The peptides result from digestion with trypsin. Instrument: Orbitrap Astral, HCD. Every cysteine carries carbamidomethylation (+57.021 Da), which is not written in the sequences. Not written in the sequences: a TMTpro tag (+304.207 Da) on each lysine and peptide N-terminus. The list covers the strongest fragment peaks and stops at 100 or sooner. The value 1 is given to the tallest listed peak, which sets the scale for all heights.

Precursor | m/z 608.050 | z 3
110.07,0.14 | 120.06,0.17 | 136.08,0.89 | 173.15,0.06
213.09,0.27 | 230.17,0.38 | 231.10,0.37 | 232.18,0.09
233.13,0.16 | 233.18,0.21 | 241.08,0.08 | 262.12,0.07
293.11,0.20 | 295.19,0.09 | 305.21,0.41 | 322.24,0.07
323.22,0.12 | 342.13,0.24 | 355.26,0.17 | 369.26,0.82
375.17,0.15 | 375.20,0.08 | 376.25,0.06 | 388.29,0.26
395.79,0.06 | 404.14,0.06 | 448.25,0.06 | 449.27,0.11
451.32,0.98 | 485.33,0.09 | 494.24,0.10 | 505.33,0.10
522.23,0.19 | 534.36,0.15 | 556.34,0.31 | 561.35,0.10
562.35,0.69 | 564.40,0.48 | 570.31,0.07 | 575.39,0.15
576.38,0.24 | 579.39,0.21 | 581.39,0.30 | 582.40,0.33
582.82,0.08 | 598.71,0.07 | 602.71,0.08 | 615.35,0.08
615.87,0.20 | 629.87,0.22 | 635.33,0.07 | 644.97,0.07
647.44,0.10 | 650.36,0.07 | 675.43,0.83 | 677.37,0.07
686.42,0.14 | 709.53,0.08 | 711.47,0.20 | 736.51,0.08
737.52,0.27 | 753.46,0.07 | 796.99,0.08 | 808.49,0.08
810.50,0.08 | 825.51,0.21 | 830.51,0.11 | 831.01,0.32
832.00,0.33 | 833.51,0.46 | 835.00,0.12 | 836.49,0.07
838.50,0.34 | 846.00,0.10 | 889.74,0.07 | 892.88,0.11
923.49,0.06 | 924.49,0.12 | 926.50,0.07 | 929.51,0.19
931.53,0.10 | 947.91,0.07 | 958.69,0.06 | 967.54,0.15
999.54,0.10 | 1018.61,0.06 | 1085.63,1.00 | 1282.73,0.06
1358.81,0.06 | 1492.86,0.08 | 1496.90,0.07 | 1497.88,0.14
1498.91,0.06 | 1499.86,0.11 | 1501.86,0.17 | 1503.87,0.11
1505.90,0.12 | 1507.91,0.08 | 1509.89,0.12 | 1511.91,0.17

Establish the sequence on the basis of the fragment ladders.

The precursor is at m/z 608.050, its charge is 3+, and its neutral mass is 1821.128 Da.

y fragments, read from the C-terminus, starting with one water and one proton (19.018):
y1 451.32: +432.30 = K(+304.21)
y2 564.40: +113.08 = L/I
y3 711.47: +147.07 = F
y4 825.51: +114.04 = N
y6 1085.63: +260.12 = perhaps L/I + M(+15.99), or P + Y (order unknown)
Remaining mass between the last y ion and MH+: 736.51 = K(+304.21) with the terminal +304.21

Sequence with mass gaps: K(260.12 Da)NFLK. L stands for leucine or isoleucine, which have the same mass.

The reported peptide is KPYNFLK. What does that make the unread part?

260.12: PY, 260.116 by calculation
Calculated mass 1821.133 Da; observed 1821.128 Da.

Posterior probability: 95%
What each peak is: 136.08 = Y immonium, 305.21 = tag ion, 369.26 = b1^2, 375.17 = PYN internal, 375.20 = NFL internal, 451.32 = y1, 522.23 = PYNF internal, 556.34 = b4^2, 564.40 = y2, 629.87 = b5^2, 686.42 = b6^2, 709.53 = a1, 711.47 = y3, 737.52 = b1, 808.49 = y4-NH3, 825.51 = y4, 1085.63 = y6